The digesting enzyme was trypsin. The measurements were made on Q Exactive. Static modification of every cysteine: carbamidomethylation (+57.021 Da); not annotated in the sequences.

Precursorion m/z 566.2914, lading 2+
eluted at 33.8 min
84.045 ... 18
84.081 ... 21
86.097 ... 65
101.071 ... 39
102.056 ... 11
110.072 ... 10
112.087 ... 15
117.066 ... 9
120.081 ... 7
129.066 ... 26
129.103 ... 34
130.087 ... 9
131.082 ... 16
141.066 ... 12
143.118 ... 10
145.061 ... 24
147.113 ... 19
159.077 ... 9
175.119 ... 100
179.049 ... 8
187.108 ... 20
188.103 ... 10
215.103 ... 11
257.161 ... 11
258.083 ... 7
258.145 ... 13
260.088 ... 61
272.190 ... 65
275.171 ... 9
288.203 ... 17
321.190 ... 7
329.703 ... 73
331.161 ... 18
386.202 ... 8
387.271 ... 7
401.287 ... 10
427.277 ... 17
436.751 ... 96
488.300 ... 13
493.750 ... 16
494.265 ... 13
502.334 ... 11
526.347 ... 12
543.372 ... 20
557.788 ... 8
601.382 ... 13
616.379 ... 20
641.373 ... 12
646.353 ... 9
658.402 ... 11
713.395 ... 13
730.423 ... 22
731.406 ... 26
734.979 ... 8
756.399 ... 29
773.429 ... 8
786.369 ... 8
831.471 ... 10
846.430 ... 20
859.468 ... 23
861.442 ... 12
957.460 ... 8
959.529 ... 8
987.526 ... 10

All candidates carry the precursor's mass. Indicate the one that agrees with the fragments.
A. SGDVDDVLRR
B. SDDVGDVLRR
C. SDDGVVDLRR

Answer: A, SGDVDDVLRR.

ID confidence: very strong, 99%
Annotated peaks:
175.119	y1
543.372	y4
658.402	y5
329.703	y5++
773.429	y6
436.751	y7++
987.526	y8
494.265	y8++
145.061	b2
260.088	b3
957.460	b9
427.277	y3-NH3
526.347	y4-NH3
641.373	y5-NH3
321.190	y5-NH3++
756.399	y6-NH3
117.066	a2
187.108	int(DV-CO)
215.103	int(DV)
86.097	Imm-L/I
112.087	Imm-R-NH3
Further peaks fit a co-eluting peptide: GAGTDDNTLIR, 2+, precursor 566.78. Ions: b2 129.066, y2 288.203, y3 401.287, y4 502.334, y5 616.379, y6 731.406, y7 846.430